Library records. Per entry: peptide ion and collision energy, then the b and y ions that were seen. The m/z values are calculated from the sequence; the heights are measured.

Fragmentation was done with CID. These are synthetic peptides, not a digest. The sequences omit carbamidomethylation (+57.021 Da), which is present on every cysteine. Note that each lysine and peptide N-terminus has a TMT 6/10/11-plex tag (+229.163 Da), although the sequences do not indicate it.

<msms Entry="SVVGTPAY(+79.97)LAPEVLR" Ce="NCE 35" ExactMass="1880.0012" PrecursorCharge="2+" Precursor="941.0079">
<ions>
  <peak moz="288.203" rel="20" annotation="y2"/>
  <peak moz="317.202" rel="150" annotation="b1"/>
  <peak moz="387.271" rel="130" annotation="y3"/>
  <peak moz="416.271" rel="390" annotation="b2"/>
  <peak moz="515.339" rel="509" annotation="b3"/>
  <peak moz="516.314" rel="100" annotation="y4"/>
  <peak moz="572.361" rel="260" annotation="b4"/>
  <peak moz="604.807" rel="20" annotation="y10++"/>
  <peak moz="613.367" rel="519" annotation="y5"/>
  <peak moz="655.331" rel="190" annotation="y11++"/>
  <peak moz="673.408" rel="579" annotation="b5"/>
  <peak moz="684.404" rel="170" annotation="y6"/>
  <peak moz="797.488" rel="100" annotation="y7"/>
  <peak moz="841.498" rel="50" annotation="b7"/>
  <peak moz="1040.518" rel="50" annotation="y8"/>
  <peak moz="1084.528" rel="40" annotation="b8"/>
  <peak moz="1111.555" rel="70" annotation="y9"/>
  <peak moz="1197.612" rel="100" annotation="b9"/>
  <peak moz="1208.608" rel="999" annotation="y10"/>
  <peak moz="1268.649" rel="360" annotation="b10"/>
  <peak moz="1309.655" rel="150" annotation="y11"/>
  <peak moz="1365.702" rel="10" annotation="b11"/>
  <peak moz="1366.677" rel="440" annotation="y12"/>
  <peak moz="1465.745" rel="230" annotation="y13"/>
  <peak moz="1494.744" rel="70" annotation="b12"/>
  <peak moz="1564.813" rel="60" annotation="y14"/>
  <peak moz="1593.813" rel="30" annotation="b13"/>
  <peak moz="1706.897" rel="80" annotation="b14"/>
</ions>
</msms>

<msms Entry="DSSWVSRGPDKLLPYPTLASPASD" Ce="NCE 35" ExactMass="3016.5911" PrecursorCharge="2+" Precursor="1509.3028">
<ions>
  <peak moz="476.199" rel="40" annotation="y5"/>
  <peak moz="705.341" rel="40" annotation="b4"/>
  <peak moz="804.409" rel="10" annotation="b5"/>
  <peak moz="858.420" rel="170" annotation="y9"/>
  <peak moz="891.441" rel="60" annotation="b6"/>
  <peak moz="893.996" rel="60" annotation="b12++"/>
  <peak moz="908.998" rel="40" annotation="y15++"/>
  <peak moz="950.538" rel="460" annotation="b13++"/>
  <peak moz="986.035" rel="80" annotation="y17++"/>
  <peak moz="999.065" rel="10" annotation="b14++"/>
  <peak moz="1047.542" rel="100" annotation="b7"/>
  <peak moz="1064.086" rel="130" annotation="y18++"/>
  <peak moz="1080.596" rel="110" annotation="b15++"/>
  <peak moz="1104.564" rel="40" annotation="b8"/>
  <peak moz="1107.602" rel="20" annotation="y19++"/>
  <peak moz="1118.536" rel="280" annotation="y11"/>
  <peak moz="1179.646" rel="20" annotation="b17++"/>
  <peak moz="1231.620" rel="100" annotation="y12"/>
  <peak moz="1271.707" rel="350" annotation="b19++"/>
  <peak moz="1315.223" rel="450" annotation="b20++"/>
  <peak moz="1316.643" rel="999" annotation="b10"/>
  <peak moz="1337.208" rel="579" annotation="y23++"/>
  <peak moz="1399.268" rel="100" annotation="b22++"/>
  <peak moz="1442.784" rel="350" annotation="b23++"/>
  <peak moz="1673.901" rel="20" annotation="b11"/>
  <peak moz="1701.962" rel="430" annotation="y14"/>
  <peak moz="1786.985" rel="180" annotation="b12"/>
  <peak moz="1900.069" rel="729" annotation="b13"/>
  <peak moz="1914.042" rel="20" annotation="y16"/>
  <peak moz="1971.064" rel="50" annotation="y17"/>
  <peak moz="1997.122" rel="20" annotation="b14"/>
</ions>
</msms>

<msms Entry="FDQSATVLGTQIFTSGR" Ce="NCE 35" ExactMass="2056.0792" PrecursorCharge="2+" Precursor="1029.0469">
<ions>
  <peak moz="319.172" rel="20" annotation="y3"/>
  <peak moz="377.239" rel="120" annotation="b1"/>
  <peak moz="420.220" rel="80" annotation="y4"/>
  <peak moz="492.266" rel="999" annotation="b2"/>
  <peak moz="567.289" rel="140" annotation="y5"/>
  <peak moz="620.324" rel="230" annotation="b3"/>
  <peak moz="680.373" rel="150" annotation="y6"/>
  <peak moz="707.356" rel="230" annotation="b4"/>
  <peak moz="719.388" rel="50" annotation="y14++"/>
  <peak moz="778.393" rel="300" annotation="b5"/>
  <peak moz="808.431" rel="100" annotation="y7"/>
  <peak moz="879.441" rel="380" annotation="b6"/>
  <peak moz="909.479" rel="130" annotation="y8"/>
  <peak moz="966.500" rel="729" annotation="y9"/>
  <peak moz="978.509" rel="470" annotation="b7"/>
  <peak moz="1079.584" rel="659" annotation="y10"/>
  <peak moz="1091.593" rel="500" annotation="b8"/>
  <peak moz="1148.615" rel="110" annotation="b9"/>
  <peak moz="1178.653" rel="270" annotation="y11"/>
  <peak moz="1249.663" rel="90" annotation="b10"/>
  <peak moz="1279.700" rel="380" annotation="y12"/>
  <peak moz="1350.738" rel="250" annotation="y13"/>
  <peak moz="1377.721" rel="120" annotation="b11"/>
  <peak moz="1437.770" rel="290" annotation="y14"/>
  <peak moz="1490.805" rel="120" annotation="b12"/>
  <peak moz="1565.828" rel="599" annotation="y15"/>
  <peak moz="1637.874" rel="60" annotation="b13"/>
  <peak moz="1680.855" rel="190" annotation="y16"/>
  <peak moz="1738.921" rel="20" annotation="b14"/>
  <peak moz="1882.975" rel="40" annotation="b16"/>
</ions>
</msms>

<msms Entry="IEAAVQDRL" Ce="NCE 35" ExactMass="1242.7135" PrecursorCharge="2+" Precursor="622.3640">
<ions>
  <peak moz="288.203" rel="310" annotation="y2"/>
  <peak moz="315.682" rel="70" annotation="y5++"/>
  <peak moz="343.254" rel="140" annotation="b1"/>
  <peak moz="386.719" rel="50" annotation="y7++"/>
  <peak moz="403.230" rel="20" annotation="y3"/>
  <peak moz="451.241" rel="60" annotation="y8++"/>
  <peak moz="472.297" rel="340" annotation="b2"/>
  <peak moz="531.289" rel="50" annotation="y4"/>
  <peak moz="543.334" rel="400" annotation="b3"/>
  <peak moz="556.817" rel="999" annotation="b8++"/>
  <peak moz="630.357" rel="30" annotation="y5"/>
  <peak moz="701.394" rel="130" annotation="y6"/>
  <peak moz="713.440" rel="290" annotation="b5"/>
  <peak moz="772.431" rel="220" annotation="y7"/>
  <peak moz="841.498" rel="140" annotation="b6"/>
  <peak moz="901.474" rel="360" annotation="y8"/>
  <peak moz="956.525" rel="519" annotation="b7"/>
</ions>
</msms>

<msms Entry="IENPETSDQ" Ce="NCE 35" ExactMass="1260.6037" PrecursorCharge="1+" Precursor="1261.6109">
<ions>
  <peak moz="472.297" rel="130" annotation="b2"/>
  <peak moz="586.340" rel="280" annotation="b3"/>
  <peak moz="676.278" rel="50" annotation="y6"/>
  <peak moz="683.393" rel="30" annotation="b4"/>
  <peak moz="790.321" rel="10" annotation="y7"/>
  <peak moz="812.435" rel="210" annotation="b5"/>
  <peak moz="913.483" rel="170" annotation="b6"/>
  <peak moz="1000.515" rel="100" annotation="b7"/>
  <peak moz="1115.542" rel="999" annotation="b8"/>
</ions>
</msms>

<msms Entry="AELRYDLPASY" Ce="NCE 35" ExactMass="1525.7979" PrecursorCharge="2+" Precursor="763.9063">
<ions>
  <peak moz="269.113" rel="30" annotation="y2"/>
  <peak moz="301.207" rel="30" annotation="b1"/>
  <peak moz="430.250" rel="130" annotation="b2"/>
  <peak moz="431.753" rel="30" annotation="b5++"/>
  <peak moz="437.203" rel="100" annotation="y4"/>
  <peak moz="489.266" rel="999" annotation="b6++"/>
  <peak moz="543.334" rel="40" annotation="b3"/>
  <peak moz="545.808" rel="240" annotation="b7++"/>
  <peak moz="549.285" rel="10" annotation="y9++"/>
  <peak moz="550.287" rel="120" annotation="y5"/>
  <peak moz="594.335" rel="150" annotation="b8++"/>
  <peak moz="629.853" rel="230" annotation="b9++"/>
  <peak moz="673.369" rel="240" annotation="b10++"/>
  <peak moz="699.435" rel="20" annotation="b4"/>
  <peak moz="977.525" rel="350" annotation="b6"/>
  <peak moz="984.479" rel="20" annotation="y8"/>
  <peak moz="1090.609" rel="180" annotation="b7"/>
  <peak moz="1097.563" rel="110" annotation="y9"/>
  <peak moz="1226.605" rel="40" annotation="y10"/>
  <peak moz="1258.699" rel="30" annotation="b9"/>
</ions>
</msms>

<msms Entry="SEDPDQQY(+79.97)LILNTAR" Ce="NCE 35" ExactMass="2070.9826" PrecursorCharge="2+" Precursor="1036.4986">
<ions>
  <peak moz="317.202" rel="20" annotation="b1"/>
  <peak moz="347.204" rel="20" annotation="y3"/>
  <peak moz="400.753" rel="10" annotation="y7++"/>
  <peak moz="446.245" rel="110" annotation="b2"/>
  <peak moz="461.247" rel="60" annotation="y4"/>
  <peak moz="561.272" rel="999" annotation="b3"/>
  <peak moz="574.331" rel="60" annotation="y5"/>
  <peak moz="658.325" rel="20" annotation="b4"/>
  <peak moz="687.415" rel="40" annotation="y6"/>
  <peak moz="707.840" rel="20" annotation="y11++"/>
  <peak moz="756.366" rel="60" annotation="y12++"/>
  <peak moz="773.352" rel="390" annotation="b5"/>
  <peak moz="800.499" rel="40" annotation="y7"/>
  <peak moz="813.880" rel="30" annotation="y13++"/>
  <peak moz="878.401" rel="50" annotation="y14++"/>
  <peak moz="901.410" rel="70" annotation="b6"/>
  <peak moz="1043.529" rel="20" annotation="y8"/>
  <peak moz="1171.587" rel="20" annotation="y9"/>
  <peak moz="1272.498" rel="20" annotation="b8"/>
  <peak moz="1299.646" rel="40" annotation="y10"/>
  <peak moz="1385.582" rel="40" annotation="b9"/>
  <peak moz="1414.673" rel="90" annotation="y11"/>
  <peak moz="1498.666" rel="80" annotation="b10"/>
  <peak moz="1511.725" rel="889" annotation="y12"/>
  <peak moz="1611.750" rel="50" annotation="b11"/>
  <peak moz="1626.752" rel="40" annotation="y13"/>
  <peak moz="1725.793" rel="20" annotation="b12"/>
  <peak moz="1755.795" rel="10" annotation="y14"/>
  <peak moz="1897.878" rel="20" annotation="b14"/>
</ions>
</msms>

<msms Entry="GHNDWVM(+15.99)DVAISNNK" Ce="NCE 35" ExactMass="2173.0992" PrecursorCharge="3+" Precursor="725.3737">
<ions>
  <peak moz="376.276" rel="70" annotation="y1"/>
  <peak moz="402.742" rel="10" annotation="y5++"/>
  <peak moz="469.738" rel="20" annotation="b6++"/>
  <peak moz="490.319" rel="90" annotation="y2"/>
  <peak moz="543.255" rel="80" annotation="b7++"/>
  <peak moz="600.769" rel="310" annotation="b8++"/>
  <peak moz="604.362" rel="170" annotation="y3"/>
  <peak moz="618.826" rel="20" annotation="y9++"/>
  <peak moz="650.303" rel="579" annotation="b9++"/>
  <peak moz="653.320" rel="40" annotation="b4"/>
  <peak moz="685.822" rel="999" annotation="b10++"/>
  <peak moz="691.394" rel="360" annotation="y4"/>
  <peak moz="742.364" rel="220" annotation="b11++"/>
  <peak moz="785.880" rel="230" annotation="b12++"/>
  <peak moz="804.478" rel="180" annotation="y5"/>
  <peak moz="839.400" rel="10" annotation="b5"/>
  <peak moz="842.901" rel="60" annotation="b13++"/>
  <peak moz="875.515" rel="160" annotation="y6"/>
  <peak moz="899.923" rel="150" annotation="b14++"/>
  <peak moz="938.468" rel="40" annotation="b6"/>
  <peak moz="974.583" rel="20" annotation="y7"/>
  <peak moz="1089.610" rel="10" annotation="y8"/>
</ions>
</msms>

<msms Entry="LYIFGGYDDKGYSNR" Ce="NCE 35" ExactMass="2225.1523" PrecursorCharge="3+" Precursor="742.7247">
<ions>
  <peak moz="343.254" rel="130" annotation="b1"/>
  <peak moz="376.194" rel="50" annotation="y3"/>
  <peak moz="477.272" rel="999" annotation="y6++"/>
  <peak moz="506.318" rel="160" annotation="b2"/>
  <peak moz="534.785" rel="719" annotation="y7++"/>
  <peak moz="539.257" rel="10" annotation="y4"/>
  <peak moz="592.299" rel="40" annotation="y8++"/>
  <peak moz="596.279" rel="60" annotation="y5"/>
  <peak moz="619.402" rel="150" annotation="b3"/>
  <peak moz="673.831" rel="40" annotation="y9++"/>
  <peak moz="702.341" rel="30" annotation="y10++"/>
  <peak moz="730.852" rel="140" annotation="y11++"/>
  <peak moz="766.470" rel="90" annotation="b4"/>
  <peak moz="804.386" rel="220" annotation="y12++"/>
  <peak moz="815.948" rel="80" annotation="b10++"/>
  <peak moz="823.492" rel="40" annotation="b5"/>
  <peak moz="844.458" rel="70" annotation="b11++"/>
  <peak moz="860.928" rel="190" annotation="y13++"/>
  <peak moz="880.513" rel="50" annotation="b6"/>
  <peak moz="925.990" rel="180" annotation="b12++"/>
  <peak moz="942.460" rel="470" annotation="y14++"/>
  <peak moz="953.537" rel="50" annotation="y6"/>
  <peak moz="969.506" rel="70" annotation="b13++"/>
  <peak moz="1026.528" rel="200" annotation="b14++"/>
  <peak moz="1043.576" rel="20" annotation="b7"/>
  <peak moz="1068.564" rel="30" annotation="y7"/>
  <peak moz="1158.603" rel="270" annotation="b8"/>
  <peak moz="1273.630" rel="280" annotation="b9"/>
  <peak moz="1460.697" rel="10" annotation="y11"/>
  <peak moz="1607.765" rel="10" annotation="y12"/>
</ions>
</msms>

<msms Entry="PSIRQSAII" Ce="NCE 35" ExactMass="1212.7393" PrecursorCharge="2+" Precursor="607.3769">
<ions>
  <peak moz="245.186" rel="30" annotation="y2"/>
  <peak moz="342.224" rel="60" annotation="b4++"/>
  <peak moz="400.753" rel="20" annotation="y7++"/>
  <peak moz="406.253" rel="60" annotation="b5++"/>
  <peak moz="414.255" rel="40" annotation="b2"/>
  <peak moz="449.769" rel="70" annotation="b6++"/>
  <peak moz="485.288" rel="480" annotation="b7++"/>
  <peak moz="527.339" rel="250" annotation="b3"/>
  <peak moz="531.314" rel="20" annotation="y5"/>
  <peak moz="541.830" rel="999" annotation="b8++"/>
  <peak moz="683.440" rel="40" annotation="b4"/>
  <peak moz="687.415" rel="30" annotation="y6"/>
  <peak moz="800.499" rel="50" annotation="y7"/>
  <peak moz="887.531" rel="50" annotation="y8"/>
  <peak moz="969.568" rel="90" annotation="b7"/>
  <peak moz="1082.652" rel="30" annotation="b8"/>
</ions>
</msms>